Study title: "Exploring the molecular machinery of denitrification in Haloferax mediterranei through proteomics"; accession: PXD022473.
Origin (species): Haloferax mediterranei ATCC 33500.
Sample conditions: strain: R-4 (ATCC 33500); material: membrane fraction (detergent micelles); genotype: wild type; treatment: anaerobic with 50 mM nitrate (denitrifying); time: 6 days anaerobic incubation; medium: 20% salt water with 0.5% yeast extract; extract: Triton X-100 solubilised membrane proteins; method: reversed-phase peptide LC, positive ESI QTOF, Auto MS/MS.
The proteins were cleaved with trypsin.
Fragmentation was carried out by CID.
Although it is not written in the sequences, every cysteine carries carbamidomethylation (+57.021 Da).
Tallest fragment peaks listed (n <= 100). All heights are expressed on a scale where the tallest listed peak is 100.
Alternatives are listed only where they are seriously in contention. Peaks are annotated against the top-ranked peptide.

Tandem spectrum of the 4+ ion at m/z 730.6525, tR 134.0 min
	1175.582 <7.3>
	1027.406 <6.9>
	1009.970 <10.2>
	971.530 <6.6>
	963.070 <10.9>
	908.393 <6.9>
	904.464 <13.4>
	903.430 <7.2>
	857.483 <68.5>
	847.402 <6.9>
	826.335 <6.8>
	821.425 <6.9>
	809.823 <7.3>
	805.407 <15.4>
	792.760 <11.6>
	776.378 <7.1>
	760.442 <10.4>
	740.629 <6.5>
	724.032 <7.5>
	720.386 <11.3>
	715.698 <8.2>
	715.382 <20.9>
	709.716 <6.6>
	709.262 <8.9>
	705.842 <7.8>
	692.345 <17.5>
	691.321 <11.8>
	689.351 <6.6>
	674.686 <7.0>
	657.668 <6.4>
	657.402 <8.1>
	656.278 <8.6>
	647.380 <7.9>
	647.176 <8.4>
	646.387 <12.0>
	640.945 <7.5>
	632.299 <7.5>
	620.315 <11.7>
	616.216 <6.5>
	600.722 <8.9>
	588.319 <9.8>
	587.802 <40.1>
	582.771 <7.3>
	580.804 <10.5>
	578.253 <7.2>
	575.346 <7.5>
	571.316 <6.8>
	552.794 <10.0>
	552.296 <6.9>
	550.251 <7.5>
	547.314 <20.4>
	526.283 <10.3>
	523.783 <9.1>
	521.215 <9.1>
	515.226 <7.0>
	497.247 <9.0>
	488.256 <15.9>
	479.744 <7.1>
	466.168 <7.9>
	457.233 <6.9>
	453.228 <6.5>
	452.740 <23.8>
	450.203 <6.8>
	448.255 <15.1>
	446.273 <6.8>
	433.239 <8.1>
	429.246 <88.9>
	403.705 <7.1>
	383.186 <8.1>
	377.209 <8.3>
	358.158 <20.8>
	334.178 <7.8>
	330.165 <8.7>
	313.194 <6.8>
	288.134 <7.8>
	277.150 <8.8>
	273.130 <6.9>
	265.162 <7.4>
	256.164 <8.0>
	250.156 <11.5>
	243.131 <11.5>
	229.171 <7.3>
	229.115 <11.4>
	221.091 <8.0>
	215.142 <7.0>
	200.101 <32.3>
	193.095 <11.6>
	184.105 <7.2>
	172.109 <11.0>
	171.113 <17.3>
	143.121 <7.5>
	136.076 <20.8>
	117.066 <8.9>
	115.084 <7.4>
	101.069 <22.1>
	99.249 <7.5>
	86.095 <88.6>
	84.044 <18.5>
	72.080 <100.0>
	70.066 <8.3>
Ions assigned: 70.066 [immonium P] | 72.080 [immonium V] | 84.044 [immonium E-H2O] | 86.095 [immonium L/I] | 101.069 [immonium Q] | 136.076 [immonium Y] | 171.113 [internal VA] | 172.109 [internal AQ-CO] | 193.095 [internal GY-CO] | 200.101 [internal AQ] | 221.091 [internal GY] | 256.164 [internal VVG] | 265.162 [y5-H2O^2+] | 334.178 [internal GYI] | 358.158 [internal DLE] | 429.246 [y8^2+] | 446.273 [y4] | 448.255 [b3] | 452.740 [b7^2+] | 479.744 [b8-NH3^2+] | 488.256 [b8^2+] | 547.314 [y5] | 552.296 [b9^2+] | 587.802 [b10^2+] | 646.387 [y6] | 715.382 [b13^2+] | 760.442 [y7] | 805.407 [b6] | 857.483 [y8] | 904.464 [b7]
Peptide matches:
1. (carb)-YLKDLEVAQAVVGYIDELPNVTATVR (prob. 55%)
2. YLK(carb)DLEVAQAVVGYIDELPNVTATVR (prob. 35%)
Too few site-determining ions to place the modification firmly.
From protein: ABC-type dipeptide/oligopeptide/nickel transport system, substrate binding protein (dppA, I3R7C1)
Location: 394-419
Taxon: Haloferax mediterranei
Precursor neutral mass: 2918.581 Da